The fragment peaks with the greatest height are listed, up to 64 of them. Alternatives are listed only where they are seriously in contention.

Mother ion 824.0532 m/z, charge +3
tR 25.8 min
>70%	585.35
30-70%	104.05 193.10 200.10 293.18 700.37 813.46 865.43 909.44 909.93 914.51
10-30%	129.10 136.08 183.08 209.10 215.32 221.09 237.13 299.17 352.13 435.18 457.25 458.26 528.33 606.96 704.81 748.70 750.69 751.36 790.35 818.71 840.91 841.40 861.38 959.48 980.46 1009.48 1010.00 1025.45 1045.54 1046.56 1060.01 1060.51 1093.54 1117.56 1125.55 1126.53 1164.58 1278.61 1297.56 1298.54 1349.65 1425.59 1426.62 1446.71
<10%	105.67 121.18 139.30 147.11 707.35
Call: GYMTTVHAYTGDQMTLDGPQRK - high
PTMs: none; Precursor error: -1.6 ppm; Explained intensity: 56%; Protein match: Glyceraldehyde-3-phosphate dehydrogenase (gap, A0A4P9CD46); Protein positions: 174-195; Order not shown by the fragments: G1-Y2, T5-V6, T10-D12, P19-R21
Peak assignments:
585.35 → y5
914.51 → y8
700.37 → y6
193.10 → a2
104.05 → Imm-M
293.18 → y5(2+)
909.44 → y16(2+)
813.46 → y7
1060.51 → y19(2+) 13C
221.09 → b2
237.13 → int VH
1425.59 → b13
841.40 → y15(2+) 13C
136.08 → Imm-Y
1297.56 → b12
1060.01 → y19(2+)
1045.54 → y9
1446.71 → y13
750.69 → y20(3+)
861.38 → b8
1125.55 → y20(2+)
528.33 → y4
840.91 → y15(2+)
209.10 → int HA
129.10 → y1-H2O
435.18 → b4-H2O
1009.48 → y18(2+)
790.35 → b7
352.13 → b3
147.11 → y1

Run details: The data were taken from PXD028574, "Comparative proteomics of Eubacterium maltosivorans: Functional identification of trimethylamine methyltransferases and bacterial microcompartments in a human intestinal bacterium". The sample comes from Eubacterium maltosivorans. Sample conditions: material: cells; medium: basal medium with 2.5 g/L peptone and 2.5 g/L yeast extract; treatment: carnitine; dose: 20 mM; time: late exponential phase. Peptides were generated by digestion with trypsin. For these measurements the instrument was Orbitrap Exploris 480 and fragmentation was done by HCD.